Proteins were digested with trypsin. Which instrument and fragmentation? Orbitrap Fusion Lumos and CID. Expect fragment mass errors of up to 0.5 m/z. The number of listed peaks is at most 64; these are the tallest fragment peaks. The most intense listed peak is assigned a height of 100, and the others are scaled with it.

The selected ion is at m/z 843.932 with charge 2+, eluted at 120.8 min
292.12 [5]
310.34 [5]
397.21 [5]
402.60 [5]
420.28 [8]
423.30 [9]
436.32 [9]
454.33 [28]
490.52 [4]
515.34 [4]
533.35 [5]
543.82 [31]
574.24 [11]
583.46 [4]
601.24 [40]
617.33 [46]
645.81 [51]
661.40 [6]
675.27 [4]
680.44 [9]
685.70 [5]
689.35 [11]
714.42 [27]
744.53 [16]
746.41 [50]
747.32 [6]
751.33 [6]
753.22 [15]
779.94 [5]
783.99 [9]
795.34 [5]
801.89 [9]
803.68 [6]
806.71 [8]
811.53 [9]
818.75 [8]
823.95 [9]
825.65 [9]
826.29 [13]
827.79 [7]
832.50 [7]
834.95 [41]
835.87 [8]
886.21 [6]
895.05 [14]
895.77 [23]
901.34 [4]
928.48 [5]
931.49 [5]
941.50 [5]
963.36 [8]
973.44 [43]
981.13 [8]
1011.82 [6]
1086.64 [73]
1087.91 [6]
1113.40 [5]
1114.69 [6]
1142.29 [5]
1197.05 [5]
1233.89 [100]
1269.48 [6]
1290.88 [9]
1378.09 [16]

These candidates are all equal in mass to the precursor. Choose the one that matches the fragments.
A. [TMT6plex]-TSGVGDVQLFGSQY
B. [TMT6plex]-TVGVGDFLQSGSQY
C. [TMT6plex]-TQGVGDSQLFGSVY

The answer is A, [TMT6plex]-TSGVGDVQLFGSQY. b and y ions with a match: 15 for A, 6 for B and 1 for C.

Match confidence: firm, 99%
Annotated peaks:
  292.12 y2-H2O
  310.34 y2
  397.21 y3
  436.32 y4-H2O
  454.33 y4
  574.24 b4
  601.24 y5
  714.42 y6
  746.41 b6
  747.32 b6 M+1
  834.95 parent-H2O++
  941.50 y8
  973.44 b8
  1086.64 b9
  1233.89 b10
  1290.88 b11